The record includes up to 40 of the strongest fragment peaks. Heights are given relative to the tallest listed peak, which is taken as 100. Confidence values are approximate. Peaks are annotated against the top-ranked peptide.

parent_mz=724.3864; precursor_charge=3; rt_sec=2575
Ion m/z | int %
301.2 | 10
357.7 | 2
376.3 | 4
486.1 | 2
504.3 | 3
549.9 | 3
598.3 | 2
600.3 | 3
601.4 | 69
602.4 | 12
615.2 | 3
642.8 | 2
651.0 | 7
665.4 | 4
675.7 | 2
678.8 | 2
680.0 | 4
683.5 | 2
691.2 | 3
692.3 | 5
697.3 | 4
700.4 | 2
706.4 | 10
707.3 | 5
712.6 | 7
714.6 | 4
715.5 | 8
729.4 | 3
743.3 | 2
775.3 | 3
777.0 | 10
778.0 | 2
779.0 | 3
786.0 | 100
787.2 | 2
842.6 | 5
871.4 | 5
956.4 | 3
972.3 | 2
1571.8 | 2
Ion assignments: 301.2 -> y3++; 357.7 -> y4++; 376.3 -> y1; 504.3 -> y2; 549.9 -> y7++; 598.3 -> b5-NH3; 600.3 -> y8++; 601.4 -> y3; 602.4 -> y3 isotope; 615.2 -> b5; 651.0 -> y9++; 665.4 -> b11++; 714.6 -> y4; 729.4 -> b12++; 743.3 -> b6; 777.0 -> b13-H2O++; 779.0 -> y11++; 786.0 -> b13++; 842.6 -> y5; 871.4 -> b7; 972.3 -> b8
Peptide matches:
  VMQQQQQTTQQQLPQK[TMT6plex] (confidence 0.99)
Formula: C88[13C]4H156N27[15N]O30S; Calculated monoisotopic mass: 2170.1367 Da; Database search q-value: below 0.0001; Protein: Splicing factor 3A subunit 1 (SF3A1, Q15459); Location: 116-131; Order not fixed by the main ion series: V1-Q5

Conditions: The sample analysed here came from Homo sapiens. The proteins had been digested by trypsin. Recorded with CID fragmentation (instrument: Orbitrap Fusion Lumos). Fragment tolerance: 0.5 m/z.